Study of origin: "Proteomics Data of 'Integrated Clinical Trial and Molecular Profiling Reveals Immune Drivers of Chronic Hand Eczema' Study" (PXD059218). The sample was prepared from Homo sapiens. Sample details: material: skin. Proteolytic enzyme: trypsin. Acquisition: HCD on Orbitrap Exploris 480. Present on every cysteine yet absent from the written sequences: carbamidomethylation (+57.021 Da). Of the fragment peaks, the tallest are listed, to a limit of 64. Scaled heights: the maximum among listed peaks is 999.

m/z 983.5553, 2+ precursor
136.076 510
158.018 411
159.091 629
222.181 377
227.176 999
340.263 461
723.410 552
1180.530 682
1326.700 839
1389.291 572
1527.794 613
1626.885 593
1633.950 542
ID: LLIVSNPVDILTYVAWK plus a sodium ion in place of a proton (+21.982 Da), site not determined
Estimated confidence: low
Precursor neutral mass: 1965.096 Da
Peak identities: Imm-Y = 136.076 | Imm-W = 159.091 | b2 = 227.176 | b3 = 340.263 | y11 = 1326.700 | y13 = 1527.794 | y14 = 1626.885 | b15 = 1633.950